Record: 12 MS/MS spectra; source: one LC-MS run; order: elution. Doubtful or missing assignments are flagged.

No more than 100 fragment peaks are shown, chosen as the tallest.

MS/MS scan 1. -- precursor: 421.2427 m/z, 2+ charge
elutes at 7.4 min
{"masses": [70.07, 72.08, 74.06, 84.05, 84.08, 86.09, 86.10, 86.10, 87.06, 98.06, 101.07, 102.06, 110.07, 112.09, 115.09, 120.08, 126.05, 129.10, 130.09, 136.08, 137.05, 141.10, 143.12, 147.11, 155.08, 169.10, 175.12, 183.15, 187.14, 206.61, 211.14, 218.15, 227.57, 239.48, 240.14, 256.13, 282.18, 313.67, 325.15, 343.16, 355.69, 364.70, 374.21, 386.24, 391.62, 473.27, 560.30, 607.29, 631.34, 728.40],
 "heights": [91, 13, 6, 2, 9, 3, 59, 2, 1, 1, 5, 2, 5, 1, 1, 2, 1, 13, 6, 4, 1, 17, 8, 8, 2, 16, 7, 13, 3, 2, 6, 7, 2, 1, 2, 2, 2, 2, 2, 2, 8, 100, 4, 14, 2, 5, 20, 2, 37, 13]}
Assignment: LPASSPAAK
Chance of being right: 99%
Elemental formula: C37H64N10O12; Neutral mass: 840.471 Da
Fragment matches: 70.07 (Imm-P); 84.08 (Imm-K-NH3); 86.10 (Imm-L/I); 129.10 (y1-H2O); 130.09 (y1-NH3); 141.10 (internal-PA-CO); 147.11 (y1); 169.10 (internal-PA); 183.15 (a2); 211.14 (b2); 218.15 (y2); 240.14 (internal-PAA); 256.13 (internal-PAS); 282.18 (b3); 343.16 (internal-PASS); 355.69 (y8-H2O(2+)); 364.70 (y8(2+)); 386.24 (y4); 473.27 (y5); 560.30 (y6); 631.34 (y7); 728.40 (y8)

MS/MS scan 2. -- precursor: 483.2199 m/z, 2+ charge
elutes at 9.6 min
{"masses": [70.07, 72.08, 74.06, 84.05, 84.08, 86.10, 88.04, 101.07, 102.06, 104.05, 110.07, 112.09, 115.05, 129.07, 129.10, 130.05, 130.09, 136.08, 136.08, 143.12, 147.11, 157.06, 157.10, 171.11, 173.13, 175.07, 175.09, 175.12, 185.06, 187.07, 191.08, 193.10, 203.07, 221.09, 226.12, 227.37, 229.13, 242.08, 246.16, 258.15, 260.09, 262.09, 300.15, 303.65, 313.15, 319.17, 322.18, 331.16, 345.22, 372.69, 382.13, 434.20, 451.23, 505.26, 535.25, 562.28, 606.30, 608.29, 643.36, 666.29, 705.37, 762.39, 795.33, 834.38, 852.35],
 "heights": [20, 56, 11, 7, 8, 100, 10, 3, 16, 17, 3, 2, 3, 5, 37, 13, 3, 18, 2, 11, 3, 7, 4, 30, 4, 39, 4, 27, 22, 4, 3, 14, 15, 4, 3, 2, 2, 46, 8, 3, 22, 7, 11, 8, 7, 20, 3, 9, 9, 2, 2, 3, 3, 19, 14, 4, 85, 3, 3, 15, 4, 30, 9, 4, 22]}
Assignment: LGEMTDGSR
Chance of being right: 99%
Elemental formula: C37H64N12O16S; Neutral mass: 964.425 Da
Fragment matches: 74.06 (Imm-T); 84.05 (Imm-E-H2O); 86.10 (Imm-L/I); 88.04 (Imm-D); 102.06 (Imm-E); 104.05 (Imm-M); 112.09 (Imm-R-NH3); 143.12 (a2); 171.11 (b2); 175.12 (y1); 242.08 (internal-DGS-H2O); 260.09 (internal-DGS); 300.15 (b3); 319.17 (y3); 434.20 (y4); 535.25 (y5); 666.29 (y6); 795.33 (y7); 852.35 (y8)

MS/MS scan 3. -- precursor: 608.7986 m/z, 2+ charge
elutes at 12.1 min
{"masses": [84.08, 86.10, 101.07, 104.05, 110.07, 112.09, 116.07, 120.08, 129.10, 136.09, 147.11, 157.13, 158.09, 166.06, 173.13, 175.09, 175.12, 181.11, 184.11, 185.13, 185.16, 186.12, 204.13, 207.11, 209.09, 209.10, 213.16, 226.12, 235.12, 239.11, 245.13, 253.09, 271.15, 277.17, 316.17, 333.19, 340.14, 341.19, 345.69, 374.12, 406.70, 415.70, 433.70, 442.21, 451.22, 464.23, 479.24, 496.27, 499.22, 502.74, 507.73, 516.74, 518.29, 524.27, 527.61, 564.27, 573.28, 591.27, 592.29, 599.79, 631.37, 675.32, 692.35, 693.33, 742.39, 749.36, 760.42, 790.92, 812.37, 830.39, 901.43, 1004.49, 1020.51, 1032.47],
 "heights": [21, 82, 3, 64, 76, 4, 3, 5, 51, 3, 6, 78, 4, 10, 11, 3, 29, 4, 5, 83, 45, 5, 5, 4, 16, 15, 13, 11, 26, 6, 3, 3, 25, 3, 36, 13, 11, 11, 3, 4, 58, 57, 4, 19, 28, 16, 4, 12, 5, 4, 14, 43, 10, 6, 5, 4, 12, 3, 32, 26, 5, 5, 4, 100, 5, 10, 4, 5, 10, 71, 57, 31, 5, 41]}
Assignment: ALMAHTQMSAR
Chance of being right: 99%
Elemental formula: C49H85N17O15S2; Neutral mass: 1215.583 Da
Fragment matches: 86.10 (Imm-L/I); 101.07 (Imm-Q); 104.05 (Imm-M); 110.07 (Imm-H); 112.09 (Imm-R-NH3); 157.13 (a2); 158.09 (y1-NH3); 175.12 (y1); 181.11 (internal-AH-CO); 185.13 (b2); 209.10 (internal-AH); 239.11 (internal-HT); 245.13 (internal-LM); 316.17 (b3); 333.19 (y3); 340.14 (internal-MAH); 406.70 (y7-H2O(2+)); 415.70 (y7(2+)); 433.70 (b8-H2O(2+)); 442.21 (y8-H2O(2+)); 451.22 (y8(2+)); 464.23 (y4); 496.27 (a5); 507.73 (y9-H2O(2+)); 516.74 (y9(2+)); 524.27 (b5); 564.27 (y10-H2O(2+)); 573.28 (y10(2+)); 592.29 (y5); 599.79 (prec-H2O(2+)); 675.32 (y6-H2O); 693.33 (y6); 830.39 (y7); 901.43 (y8); 1032.47 (y9)
Apparently also in the isolation window: VIDEEIGKADK, charge 2, m/z 608.82; its peaks: 147.11 (y1); 213.16 (b2); 518.29 (y5); 631.37 (y6); 760.42 (y7); 1004.49 (y9)

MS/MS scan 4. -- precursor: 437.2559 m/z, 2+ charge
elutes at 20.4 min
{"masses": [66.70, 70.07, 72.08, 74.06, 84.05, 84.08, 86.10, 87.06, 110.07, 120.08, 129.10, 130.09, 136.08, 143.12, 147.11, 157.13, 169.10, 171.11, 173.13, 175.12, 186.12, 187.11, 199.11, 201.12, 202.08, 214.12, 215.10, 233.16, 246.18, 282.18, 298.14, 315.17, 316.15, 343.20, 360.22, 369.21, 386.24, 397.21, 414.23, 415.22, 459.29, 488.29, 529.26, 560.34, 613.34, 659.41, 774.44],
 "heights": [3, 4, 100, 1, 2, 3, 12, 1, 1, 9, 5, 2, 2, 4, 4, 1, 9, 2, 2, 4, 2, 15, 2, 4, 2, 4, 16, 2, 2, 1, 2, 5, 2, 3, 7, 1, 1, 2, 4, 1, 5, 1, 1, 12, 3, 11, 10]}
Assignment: VDVTVNVK
Chance of being right: 99%
Elemental formula: C38H68N10O13; Neutral mass: 872.497 Da
Fragment matches: 72.08 (Imm-V); 74.06 (Imm-T); 84.08 (Imm-K-NH3); 87.06 (Imm-N); 129.10 (y1-H2O); 130.09 (y1-NH3); 147.11 (y1); 173.13 (internal-VT-CO); 186.12 (internal-VN-CO); 187.11 (a2); 201.12 (internal-VT); 214.12 (internal-VN); 215.10 (b2); 246.18 (y2); 298.14 (internal-DVT-H2O); 315.17 (internal-TVN); 316.15 (internal-DVT); 343.20 (y3-NH3); 360.22 (y3); 397.21 (b4-H2O); 414.23 (internal-VTVN); 415.22 (b4); 459.29 (y4); 560.34 (y5); 659.41 (y6); 774.44 (y7)

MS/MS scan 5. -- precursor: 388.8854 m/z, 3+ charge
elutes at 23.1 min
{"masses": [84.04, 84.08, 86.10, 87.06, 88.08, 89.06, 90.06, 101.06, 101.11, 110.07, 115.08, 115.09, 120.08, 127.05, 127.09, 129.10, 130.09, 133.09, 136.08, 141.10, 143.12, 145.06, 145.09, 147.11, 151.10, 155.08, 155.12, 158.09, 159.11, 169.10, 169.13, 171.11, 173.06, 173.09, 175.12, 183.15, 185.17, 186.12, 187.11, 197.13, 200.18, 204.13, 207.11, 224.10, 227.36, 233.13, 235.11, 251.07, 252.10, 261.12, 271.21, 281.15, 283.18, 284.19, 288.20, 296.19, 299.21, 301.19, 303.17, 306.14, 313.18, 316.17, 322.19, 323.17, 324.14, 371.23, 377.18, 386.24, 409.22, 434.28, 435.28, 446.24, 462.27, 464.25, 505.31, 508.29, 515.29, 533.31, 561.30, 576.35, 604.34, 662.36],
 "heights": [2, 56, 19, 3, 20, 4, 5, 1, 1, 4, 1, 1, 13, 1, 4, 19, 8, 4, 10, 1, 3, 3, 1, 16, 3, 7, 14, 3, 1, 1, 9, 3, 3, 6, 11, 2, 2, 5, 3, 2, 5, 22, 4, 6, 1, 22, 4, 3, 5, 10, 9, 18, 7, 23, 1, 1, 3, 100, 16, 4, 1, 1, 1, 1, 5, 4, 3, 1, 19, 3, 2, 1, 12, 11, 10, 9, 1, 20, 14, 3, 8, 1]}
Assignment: KVSFAAPYPGK
Chance of being right: 99%
Elemental formula: C56H85N13O14; Neutral mass: 1163.634 Da
Fragment matches: 84.08 (Imm-K-NH3); 101.11 (a1); 120.08 (Imm-F); 129.10 (y1-H2O); 130.09 (y1-NH3); 136.08 (Imm-Y); 147.11 (y1); 151.10 (y3(2+)); 186.12 (y2-H2O); 187.11 (y2-NH3); 200.18 (a2); 204.13 (y2); 281.15 (y5(2+)); 283.18 (y3-H2O); 301.19 (y3); 306.14 (internal-SFA); 377.18 (internal-SFAA); 434.28 (a4); 446.24 (y4-H2O); 462.27 (b4); 464.25 (y4); 505.31 (a5); 515.29 (b5-H2O); 533.31 (b5); 561.30 (y5); 576.35 (a6); 604.34 (b6)

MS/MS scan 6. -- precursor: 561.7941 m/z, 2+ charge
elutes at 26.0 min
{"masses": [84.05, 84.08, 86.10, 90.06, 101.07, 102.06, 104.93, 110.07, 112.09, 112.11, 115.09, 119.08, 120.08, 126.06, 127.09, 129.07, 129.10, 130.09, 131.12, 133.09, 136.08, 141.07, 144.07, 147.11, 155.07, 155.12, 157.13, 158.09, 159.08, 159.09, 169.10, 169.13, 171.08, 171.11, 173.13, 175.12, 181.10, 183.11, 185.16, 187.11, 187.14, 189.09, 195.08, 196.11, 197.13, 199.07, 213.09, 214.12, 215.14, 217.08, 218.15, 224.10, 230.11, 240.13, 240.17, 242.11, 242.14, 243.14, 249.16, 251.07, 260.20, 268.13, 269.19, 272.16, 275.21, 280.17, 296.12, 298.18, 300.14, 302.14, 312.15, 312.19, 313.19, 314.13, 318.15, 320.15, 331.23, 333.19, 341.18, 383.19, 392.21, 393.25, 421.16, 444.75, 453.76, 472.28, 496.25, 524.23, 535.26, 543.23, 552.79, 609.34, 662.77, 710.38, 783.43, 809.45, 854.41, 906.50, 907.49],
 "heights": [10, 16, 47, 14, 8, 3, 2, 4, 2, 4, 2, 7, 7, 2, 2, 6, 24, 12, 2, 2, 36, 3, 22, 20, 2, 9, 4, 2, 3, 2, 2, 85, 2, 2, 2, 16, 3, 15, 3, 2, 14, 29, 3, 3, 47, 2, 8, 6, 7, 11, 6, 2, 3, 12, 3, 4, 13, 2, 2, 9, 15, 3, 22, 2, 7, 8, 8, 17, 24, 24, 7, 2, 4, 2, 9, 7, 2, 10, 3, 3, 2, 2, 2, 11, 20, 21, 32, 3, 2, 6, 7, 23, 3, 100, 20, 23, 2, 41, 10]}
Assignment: DTPVTIYASR
Chance of being right: 99%
Elemental formula: C49H79N13O17; Neutral mass: 1121.574 Da
Fragment matches: 86.10 (Imm-L/I); 112.09 (Imm-R-NH3); 136.08 (Imm-Y); 158.09 (y1-NH3); 175.12 (y1); 189.09 (a2); 199.07 (b2-H2O); 217.08 (b2); 280.17 (internal-TPV-H2O); 296.12 (b3-H2O); 298.18 (internal-TPV); 314.13 (b3); 333.19 (y3); 444.75 (y8-H2O(2+)); 453.76 (y8(2+)); 496.25 (y4); 552.79 (prec-H2O(2+)); 609.34 (y5); 710.38 (y6); 809.45 (y7); 906.50 (y8)

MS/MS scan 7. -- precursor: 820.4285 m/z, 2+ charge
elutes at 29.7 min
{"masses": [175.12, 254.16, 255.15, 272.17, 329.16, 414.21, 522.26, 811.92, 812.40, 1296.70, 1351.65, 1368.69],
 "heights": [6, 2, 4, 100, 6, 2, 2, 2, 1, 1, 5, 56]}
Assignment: RGDQGGILQNTLDPR
Chance of being right: 60%
Neutral mass: 1638.842 Da
Fragment matches: 175.12 (y1); 254.16 (y2-H2O); 255.15 (y2-NH3); 272.17 (y2); 329.16 (b3); 811.92 (prec-NH3(2+)); 1351.65 (b13-NH3); 1368.69 (b13)

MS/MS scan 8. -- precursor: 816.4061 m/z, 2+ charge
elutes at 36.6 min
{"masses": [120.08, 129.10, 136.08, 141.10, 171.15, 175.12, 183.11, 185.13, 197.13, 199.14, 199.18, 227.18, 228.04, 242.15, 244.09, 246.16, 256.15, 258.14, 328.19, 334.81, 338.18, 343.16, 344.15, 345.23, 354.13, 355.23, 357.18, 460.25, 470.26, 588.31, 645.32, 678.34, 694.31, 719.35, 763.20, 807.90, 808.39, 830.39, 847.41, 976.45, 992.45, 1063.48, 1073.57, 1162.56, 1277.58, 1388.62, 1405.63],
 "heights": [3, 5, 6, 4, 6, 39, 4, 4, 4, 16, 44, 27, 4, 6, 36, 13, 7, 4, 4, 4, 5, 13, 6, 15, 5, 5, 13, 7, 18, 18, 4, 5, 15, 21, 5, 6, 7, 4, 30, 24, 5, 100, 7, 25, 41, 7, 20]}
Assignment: LLQDVSEQMQDVAR
Chance of being right: 99%
Elemental formula: C67H114N20O25S; Neutral mass: 1630.798 Da
Fragment matches: 175.12 (y1); 199.18 (a2); 227.18 (b2); 242.15 (internal-LQ); 244.09 (internal-QD); 246.16 (y2); 343.16 (internal-QDV); 345.23 (y3); 355.23 (b3); 357.18 (internal-LQD); 460.25 (y4); 470.26 (b4); 588.31 (y5); 694.31 (y12-H2O(2+)); 719.35 (y6); 807.90 (prec-NH3(2+)); 808.39 (prec-NH3(2+)+i); 830.39 (y7-NH3); 847.41 (y7); 976.45 (y8); 1063.48 (y9); 1162.56 (y10); 1277.58 (y11); 1388.62 (y12-NH3); 1405.63 (y12)

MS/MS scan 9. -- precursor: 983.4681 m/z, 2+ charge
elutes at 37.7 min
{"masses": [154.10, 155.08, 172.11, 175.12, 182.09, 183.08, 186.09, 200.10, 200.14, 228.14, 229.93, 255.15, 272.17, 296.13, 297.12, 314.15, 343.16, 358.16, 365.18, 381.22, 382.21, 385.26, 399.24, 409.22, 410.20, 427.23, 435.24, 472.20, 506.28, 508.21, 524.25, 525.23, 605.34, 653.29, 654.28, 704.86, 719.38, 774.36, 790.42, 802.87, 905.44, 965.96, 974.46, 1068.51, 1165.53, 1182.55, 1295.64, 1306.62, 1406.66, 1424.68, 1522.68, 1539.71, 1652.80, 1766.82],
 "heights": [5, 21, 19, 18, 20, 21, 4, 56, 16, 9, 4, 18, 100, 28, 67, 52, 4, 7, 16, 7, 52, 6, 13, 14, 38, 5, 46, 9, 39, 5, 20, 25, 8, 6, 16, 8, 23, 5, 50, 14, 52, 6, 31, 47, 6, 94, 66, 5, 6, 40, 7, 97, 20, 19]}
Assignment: QANIDELNYDANVAYPR
Chance of being right: 99%
Elemental formula: C85H128N24O30; Neutral mass: 1964.922 Da
Fragment matches: 172.11 (a2); 175.12 (y1); 182.09 (b2-H2O); 183.08 (b2-NH3); 186.09 (internal-AN); 200.10 (b2); 200.14 (internal-NI-CO); 228.14 (internal-NI); 255.15 (y2-NH3); 272.17 (y2); 296.13 (b3-H2O); 297.12 (b3-NH3); 314.15 (b3); 343.16 (internal-NID); 358.16 (internal-IDE); 399.24 (a4); 409.22 (b4-H2O); 410.20 (b4-NH3); 427.23 (b4); 435.24 (y3); 472.20 (internal-NIDE); 506.28 (y4); 524.25 (b5-H2O); 525.23 (b5-NH3); 605.34 (y5); 653.29 (b6-H2O); 654.28 (b6-NH3); 719.38 (y6); 790.42 (y7); 905.44 (y8); 974.46 (prec-H2O(2+)); 1068.51 (y9); 1165.53 (y10-NH3); 1182.55 (y10); 1295.64 (y11); 1406.66 (y12-H2O); 1424.68 (y12); 1522.68 (y13-NH3); 1539.71 (y13); 1652.80 (y14); 1766.82 (y15)

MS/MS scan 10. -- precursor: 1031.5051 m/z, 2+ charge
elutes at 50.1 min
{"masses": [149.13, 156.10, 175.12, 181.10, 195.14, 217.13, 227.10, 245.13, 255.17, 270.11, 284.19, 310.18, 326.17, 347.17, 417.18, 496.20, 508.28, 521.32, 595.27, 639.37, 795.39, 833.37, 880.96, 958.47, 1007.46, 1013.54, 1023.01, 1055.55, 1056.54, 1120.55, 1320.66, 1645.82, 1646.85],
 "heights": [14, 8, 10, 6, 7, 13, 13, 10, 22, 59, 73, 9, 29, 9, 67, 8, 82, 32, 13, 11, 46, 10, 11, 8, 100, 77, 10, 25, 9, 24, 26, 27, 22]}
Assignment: FPGDPEVSLLPDGTEPTYK
Chance of being right: 90%
Elemental formula: C94H140N20O32; Neutral mass: 2060.996 Da
Fragment matches: 217.13 (a2); 227.10 (internal-PE); 245.13 (b2); 270.11 (internal-PGD); 310.18 (y2); 326.17 (internal-PEV); 417.18 (b4); 496.20 (internal-PGDPE); 508.28 (y4); 595.27 (internal-PGDPEV); 639.37 (internal-PEVSLL); 795.39 (y7); 1007.46 (y9); 1055.55 (b10); 1120.55 (y10); 1320.66 (y12); 1645.82 (y15)

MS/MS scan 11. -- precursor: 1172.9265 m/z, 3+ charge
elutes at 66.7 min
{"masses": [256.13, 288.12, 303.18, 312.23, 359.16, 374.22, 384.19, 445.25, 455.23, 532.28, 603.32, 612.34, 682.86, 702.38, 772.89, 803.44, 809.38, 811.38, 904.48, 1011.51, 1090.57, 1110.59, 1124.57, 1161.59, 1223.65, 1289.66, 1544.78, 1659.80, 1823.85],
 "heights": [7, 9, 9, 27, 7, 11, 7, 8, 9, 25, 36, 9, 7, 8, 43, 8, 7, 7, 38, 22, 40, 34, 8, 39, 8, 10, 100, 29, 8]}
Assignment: VLVVGGQDGADVLASAELYDPGTQAWTTVASAAGAR
Chance of being right: 90%
Elemental formula: C153H242N42O53; Neutral mass: 3515.758 Da
Fragment matches: 256.13 (internal-PGT); 288.12 (internal-SAE); 303.18 (y3); 312.23 (b3); 359.16 (internal-ASAE); 374.22 (y4); 384.19 (internal-PGTQ); 445.25 (y5); 455.23 (internal-PGTQA); 532.28 (y6); 603.32 (y7); 702.38 (y8); 772.89 (y16(2+)); 803.44 (y9); 904.48 (y10); 1011.51 (b11); 1090.57 (y11); 1110.59 (b12); 1161.59 (y12); 1223.65 (b13); 1289.66 (y13); 1544.78 (y16); 1659.80 (y17)

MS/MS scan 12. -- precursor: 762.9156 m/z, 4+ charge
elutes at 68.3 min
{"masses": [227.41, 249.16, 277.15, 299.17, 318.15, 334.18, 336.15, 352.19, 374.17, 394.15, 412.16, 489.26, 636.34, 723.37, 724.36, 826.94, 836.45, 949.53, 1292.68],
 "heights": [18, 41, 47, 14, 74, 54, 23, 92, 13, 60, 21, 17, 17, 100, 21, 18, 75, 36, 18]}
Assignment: ATYLLNALGTHVFKAGVDVELLSFDQVK
Chance of being right: 90%
Elemental formula: C141H222N34O41; Neutral mass: 3047.633 Da
Fragment matches: 249.16 (internal-YL-CO); 277.15 (internal-YL); 299.17 (internal-LNA); 318.15 (b3-H2O); 336.15 (b3); 489.26 (y4); 636.34 (y5); 723.37 (y6); 836.45 (y7); 949.53 (y8); 1292.68 (y11)

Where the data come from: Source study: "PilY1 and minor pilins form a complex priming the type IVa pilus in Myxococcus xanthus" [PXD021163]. Biological source: Myxococcus xanthus DK 1622. The study asks how PilY1 and four minor pilins contribute to type IVa pilus extension in Myxococcus xanthus. Label-free proteomics was used on whole-cell extracts of cells grown on CTT agar and on pull-downs of tagged PilY1.3 or PilW3 against tagged GFP controls, to find interaction partners within the pilus machine. Sample details: strain: DK1622 derivative. Proteins were proteolysed with trypsin. The peptides were measured on Q Exactive.